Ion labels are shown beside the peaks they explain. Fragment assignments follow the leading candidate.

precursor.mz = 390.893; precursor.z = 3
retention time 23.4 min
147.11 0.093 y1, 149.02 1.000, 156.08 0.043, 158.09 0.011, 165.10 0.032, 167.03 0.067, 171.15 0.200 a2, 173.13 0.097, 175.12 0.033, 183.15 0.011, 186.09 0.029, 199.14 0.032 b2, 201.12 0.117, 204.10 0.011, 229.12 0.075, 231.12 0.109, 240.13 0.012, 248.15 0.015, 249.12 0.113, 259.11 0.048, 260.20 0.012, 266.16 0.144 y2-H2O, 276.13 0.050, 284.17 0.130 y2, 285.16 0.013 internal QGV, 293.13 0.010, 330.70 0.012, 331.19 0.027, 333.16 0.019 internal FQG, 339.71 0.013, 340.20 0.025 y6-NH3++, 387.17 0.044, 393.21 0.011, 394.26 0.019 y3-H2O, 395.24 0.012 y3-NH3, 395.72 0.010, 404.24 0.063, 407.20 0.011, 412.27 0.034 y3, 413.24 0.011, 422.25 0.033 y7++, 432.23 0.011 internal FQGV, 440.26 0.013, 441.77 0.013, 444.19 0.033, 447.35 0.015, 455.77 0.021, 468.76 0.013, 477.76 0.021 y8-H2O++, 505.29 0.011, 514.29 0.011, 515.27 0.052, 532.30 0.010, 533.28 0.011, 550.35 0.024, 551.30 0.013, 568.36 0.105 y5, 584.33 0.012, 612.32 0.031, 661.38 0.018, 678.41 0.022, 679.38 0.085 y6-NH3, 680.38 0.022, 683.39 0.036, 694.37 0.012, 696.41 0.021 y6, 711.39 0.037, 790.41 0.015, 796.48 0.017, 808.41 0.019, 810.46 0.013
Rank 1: VVEFQGVKHK
Confidence: 0.99
Calculated mass: 1169.6557 Da; Matched intensity: 28%; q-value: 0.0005; Protein match: Legumain (LGMN, F6QSX9)

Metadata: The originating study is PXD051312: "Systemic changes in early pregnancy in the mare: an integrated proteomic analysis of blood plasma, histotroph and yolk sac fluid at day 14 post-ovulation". The sample was obtained from Equus caballus. Protease: trypsin. Fragmentation | HCD.